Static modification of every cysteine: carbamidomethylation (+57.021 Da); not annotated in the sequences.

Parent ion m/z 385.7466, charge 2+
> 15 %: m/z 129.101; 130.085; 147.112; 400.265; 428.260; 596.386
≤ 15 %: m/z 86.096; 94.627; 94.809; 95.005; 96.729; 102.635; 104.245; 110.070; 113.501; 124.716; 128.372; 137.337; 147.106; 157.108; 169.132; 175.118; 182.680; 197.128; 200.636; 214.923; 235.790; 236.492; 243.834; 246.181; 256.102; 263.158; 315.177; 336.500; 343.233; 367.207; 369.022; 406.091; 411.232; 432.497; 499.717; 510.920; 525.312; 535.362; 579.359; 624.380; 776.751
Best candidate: RGTIPVK
How sure: 98%
Runners-up: -
Modifications: none
Elemental formula: C34H63N11O9
Precursor error: -3.1 ppm
Share of listed intensity explained: 83%
Bond coverage: 4 of 6
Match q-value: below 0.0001
Source protein: Glutamyl-tRNA synthetase (Fjoh_1005, A5FL88)
Order not shown by the fragments: R1-T3
Peak assignments: 428.260 b4+ | 596.386 a6+ | 147.112 y1+ | 130.085 y1-NH3+ | 400.265 a4+ | 129.101 y1-H2O+ | 624.380 b6+ | 343.233 y3+ | 169.132 internal PV-CO | 86.096 L/I immonium | 315.177 b3+ | 411.232 b4-NH3+ | 263.158 b5++ | 525.312 b5+ | 197.128 internal PV | 246.181 y2+

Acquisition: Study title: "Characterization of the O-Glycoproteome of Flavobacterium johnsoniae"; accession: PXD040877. The sample was prepared from Flavobacterium johnsoniae UW101. Sample conditions: strain: UW101; extract: SDS-PAGE gel bands, trypsin digest. Cleaved with trypsin. What were the spectra measured on? Orbitrap Fusion Lumos.